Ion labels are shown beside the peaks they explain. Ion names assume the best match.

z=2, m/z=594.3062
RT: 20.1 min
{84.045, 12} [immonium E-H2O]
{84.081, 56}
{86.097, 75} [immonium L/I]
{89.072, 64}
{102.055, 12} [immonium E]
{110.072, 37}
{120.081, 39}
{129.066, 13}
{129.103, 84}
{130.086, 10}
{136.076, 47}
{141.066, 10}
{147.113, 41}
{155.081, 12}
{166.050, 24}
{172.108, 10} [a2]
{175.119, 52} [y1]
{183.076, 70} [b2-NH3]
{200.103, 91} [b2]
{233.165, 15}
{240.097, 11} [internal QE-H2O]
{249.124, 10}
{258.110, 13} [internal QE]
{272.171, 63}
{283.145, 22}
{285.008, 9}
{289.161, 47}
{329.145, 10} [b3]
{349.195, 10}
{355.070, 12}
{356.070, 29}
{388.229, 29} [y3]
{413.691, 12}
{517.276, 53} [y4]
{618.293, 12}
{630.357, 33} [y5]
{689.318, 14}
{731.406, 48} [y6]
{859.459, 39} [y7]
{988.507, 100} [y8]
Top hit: AQEQTLENVR
Chance of being right: 99%
Matched intensity: 49%
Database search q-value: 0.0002
Protein match: Chromosome partition protein Smc (smc, Q1D2R5)
Protein positions: 432-441
Neutral mass: 1186.598 Da
Order not fixed by the main ion series: A1-Q2, N8-V9

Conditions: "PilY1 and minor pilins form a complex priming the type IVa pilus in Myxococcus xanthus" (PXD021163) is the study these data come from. Origin (species): Myxococcus xanthus DK 1622. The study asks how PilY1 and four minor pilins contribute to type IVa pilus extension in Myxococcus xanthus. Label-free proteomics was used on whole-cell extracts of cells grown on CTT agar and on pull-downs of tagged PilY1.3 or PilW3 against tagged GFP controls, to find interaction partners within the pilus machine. Experimental condition: strain: DK1622 derivative. The proteins were cleaved with trypsin. The instrument in this experiment was Q Exactive.